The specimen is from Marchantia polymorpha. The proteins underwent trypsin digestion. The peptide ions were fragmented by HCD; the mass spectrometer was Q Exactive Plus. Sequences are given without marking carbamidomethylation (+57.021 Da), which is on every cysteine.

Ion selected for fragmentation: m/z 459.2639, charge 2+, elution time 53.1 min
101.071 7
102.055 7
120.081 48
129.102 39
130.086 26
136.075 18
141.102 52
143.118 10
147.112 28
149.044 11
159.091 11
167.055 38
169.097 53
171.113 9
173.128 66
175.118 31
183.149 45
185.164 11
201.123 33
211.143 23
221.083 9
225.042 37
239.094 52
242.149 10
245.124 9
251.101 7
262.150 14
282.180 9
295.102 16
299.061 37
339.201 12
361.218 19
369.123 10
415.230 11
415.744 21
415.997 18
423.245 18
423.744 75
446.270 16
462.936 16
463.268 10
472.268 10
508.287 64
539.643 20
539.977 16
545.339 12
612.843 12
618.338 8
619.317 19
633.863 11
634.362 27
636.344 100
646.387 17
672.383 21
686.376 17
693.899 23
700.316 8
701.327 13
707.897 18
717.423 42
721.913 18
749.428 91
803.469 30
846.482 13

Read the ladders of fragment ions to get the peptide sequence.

Precursor m/z 459.2639 at 2+ works out to 916.513 Da neutral mass.

With water plus a proton (19.018) as the starting point, the y ladder from the C-terminus reads:
y1 175.118: +156.100 = R
y2 262.150: +87.032 = S
y3 361.218: +99.068 = V
y4 508.287: +147.069 = F
y5 636.344: +128.057 = Q
y6 749.428: +113.084 = L/I
y7 846.482: +97.054 = P
Subtracting the last y ion from MH+: 71.04 = A

For the b series, read from the N-terminus and start from a proton (1.007):
b2 169.097: +168.090 = possibly A + P
b3 282.180: +113.083 = L/I

Match: APLQFVSR, calculated mass 916.513 Da. The steps do not tell L from I, so the letters chosen there are not shown by the ladders.

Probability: 0.99
Annotation:
imm Q: 101.071
imm F: 120.081
a2: 141.102
b2: 169.097
y1: 175.118
y2-17: 245.124
y2: 262.150
b3: 282.180
int(PLQ): 339.201
y3: 361.218
y7-17^2: 415.230
y7^2: 423.744
y4: 508.287
y5-18: 618.338
y5-17: 619.317
y5: 636.344
y6: 749.428
y7: 846.482